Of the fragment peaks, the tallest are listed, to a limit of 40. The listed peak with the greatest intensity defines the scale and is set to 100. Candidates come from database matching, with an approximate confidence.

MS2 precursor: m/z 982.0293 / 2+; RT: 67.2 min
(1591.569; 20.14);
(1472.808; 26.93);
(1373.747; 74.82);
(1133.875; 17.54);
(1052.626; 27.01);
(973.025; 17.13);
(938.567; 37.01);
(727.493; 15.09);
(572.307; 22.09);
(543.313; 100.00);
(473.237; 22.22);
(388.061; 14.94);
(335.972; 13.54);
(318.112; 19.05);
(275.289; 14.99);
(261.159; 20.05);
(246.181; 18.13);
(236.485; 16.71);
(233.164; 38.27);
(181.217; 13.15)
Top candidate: FIETVGTYNPVAKPAEVK [very likely, 90%]
Elemental formula: C91H143N21O27
Mass error: -1.1 ppm
Share of listed intensity explained: 69%
Protein match: Small ribosomal subunit protein bS16 (rpsP, P21474)
Taxon: Bacillus subtilis
Observed mass: 1962.044 Da
Order not shown by the fragments: F1-I2, E3-T4, G6-N9, P10-K13, P14-E16, V17-K18
Peak assignments: 246.181: y2, 543.313: y5, 938.567: y9, 1373.747: y13, 1472.808: y14, 261.159: b2, 473.237: b4-H2O, 572.307: b5-H2O, 233.164: a2, 973.025: precursor-H2O 2+

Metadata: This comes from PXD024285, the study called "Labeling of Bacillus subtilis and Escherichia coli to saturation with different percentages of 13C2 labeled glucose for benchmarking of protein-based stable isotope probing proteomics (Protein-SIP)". Species in the dataset: Escherichia coli and Bacillus subtilis subsp. subtilis 6051-HGW. Sample details: strain: ATCC 6051; material: cells; medium: Bacillus minimal medium with glucose; treatment: glucose-2-13C labeling; dose: 0% 13C2 glucose (natural abundance). The peptides result from digestion with trypsin. MS instrument: Q Exactive Plus | fragmentation: HCD.